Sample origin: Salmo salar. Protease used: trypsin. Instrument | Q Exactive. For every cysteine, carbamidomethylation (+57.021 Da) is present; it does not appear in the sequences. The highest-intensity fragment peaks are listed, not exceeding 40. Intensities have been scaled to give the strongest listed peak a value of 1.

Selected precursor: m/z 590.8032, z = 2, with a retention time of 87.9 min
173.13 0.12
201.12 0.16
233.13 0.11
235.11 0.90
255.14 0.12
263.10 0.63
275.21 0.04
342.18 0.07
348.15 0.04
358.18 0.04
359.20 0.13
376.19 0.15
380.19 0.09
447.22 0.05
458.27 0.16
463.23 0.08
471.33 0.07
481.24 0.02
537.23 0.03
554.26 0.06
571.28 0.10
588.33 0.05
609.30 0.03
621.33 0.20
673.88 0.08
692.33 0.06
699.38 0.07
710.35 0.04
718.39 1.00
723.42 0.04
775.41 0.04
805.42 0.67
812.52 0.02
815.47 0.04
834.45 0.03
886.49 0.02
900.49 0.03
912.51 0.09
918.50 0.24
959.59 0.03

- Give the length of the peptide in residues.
  Peptide length = 10 residues.

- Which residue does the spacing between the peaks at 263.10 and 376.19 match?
  It works out to 113.09, which fits leucine or isoleucine (L/I) (residue mass 113.08).

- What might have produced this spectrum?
  DFLSPYVSPR, near certain

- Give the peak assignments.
  173.13 -> int. LS-CO, 201.12 -> int. LS, 235.11 -> a2, 255.14 -> y2-NH3, 263.10 -> b2, 342.18 -> y3-NH3, 348.15 -> int. SPY, 358.18 -> b3-H2O, 359.20 -> y3, 376.19 -> b3, 447.22 -> int. SPYV, 458.27 -> y4, 621.33 -> y5, 718.39 -> y6, 805.42 -> y7, 900.49 -> y8-H2O, 918.50 -> y8

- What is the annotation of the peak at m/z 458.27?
  m/z 458.27 represents y4, namely the last 4 residues (VSPR), charge 1+.

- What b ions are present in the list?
  b2 and b3.